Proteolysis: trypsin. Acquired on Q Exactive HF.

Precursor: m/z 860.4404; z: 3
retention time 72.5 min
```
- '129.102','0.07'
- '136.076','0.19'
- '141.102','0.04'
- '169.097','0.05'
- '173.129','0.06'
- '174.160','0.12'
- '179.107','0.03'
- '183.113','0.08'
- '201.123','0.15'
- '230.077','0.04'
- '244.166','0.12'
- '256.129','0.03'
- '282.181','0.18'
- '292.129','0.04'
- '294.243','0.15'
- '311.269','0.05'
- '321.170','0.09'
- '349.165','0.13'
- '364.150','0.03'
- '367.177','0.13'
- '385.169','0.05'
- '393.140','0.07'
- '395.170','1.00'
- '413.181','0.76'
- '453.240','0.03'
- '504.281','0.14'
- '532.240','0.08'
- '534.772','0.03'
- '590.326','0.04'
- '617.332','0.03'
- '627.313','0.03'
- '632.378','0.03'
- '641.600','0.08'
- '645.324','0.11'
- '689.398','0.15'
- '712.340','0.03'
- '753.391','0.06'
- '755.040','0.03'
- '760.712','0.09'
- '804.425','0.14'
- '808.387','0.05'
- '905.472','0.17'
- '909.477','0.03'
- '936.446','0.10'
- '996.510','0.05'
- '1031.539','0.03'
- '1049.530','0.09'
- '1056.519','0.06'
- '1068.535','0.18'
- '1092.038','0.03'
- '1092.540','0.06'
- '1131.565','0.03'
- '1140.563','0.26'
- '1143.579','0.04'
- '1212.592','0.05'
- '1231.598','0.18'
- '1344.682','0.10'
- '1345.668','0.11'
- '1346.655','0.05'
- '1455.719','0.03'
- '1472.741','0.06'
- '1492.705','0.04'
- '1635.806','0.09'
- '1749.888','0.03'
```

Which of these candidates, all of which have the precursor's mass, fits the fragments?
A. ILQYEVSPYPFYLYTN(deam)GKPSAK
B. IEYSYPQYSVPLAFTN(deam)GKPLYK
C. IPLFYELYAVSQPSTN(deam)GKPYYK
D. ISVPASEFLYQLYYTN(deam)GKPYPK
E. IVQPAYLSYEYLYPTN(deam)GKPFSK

ISVPASEFLYQLYYTN(deam)GKPYPK, listed as D. Number of matched b and y ions: 0 for A, 0 for B, 0 for C, 17 for D and 0 for E.

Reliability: almost certain
Ions assigned:
- y1-H2O, 129.102
- Imm-Y, 136.076
- a2, 173.129
- b2-H2O, 183.113
- b2, 201.123
- y2, 244.166
- int(PAS), 256.129
- b3-H2O, 282.181
- int(SEF), 364.150
- int(PASE), 385.169
- y8 2+, 453.240
- y4, 504.281
- int(PASEF), 532.240
- y9 2+, 534.772
- y5, 632.378
- int(PASEFL), 645.324
- y6, 689.398
- y19 3+, 760.712
- y7, 804.425
- y8, 905.472
- y17 2+, 1056.519
- y9, 1068.535
- y18 2+, 1092.038
- y18 2+ iso1, 1092.540
- y19-H2O 2+, 1131.565
- y19 2+, 1140.563
- y10, 1231.598
- y11, 1344.682
- y12-NH3, 1455.719
- y12, 1472.741
- y13, 1635.806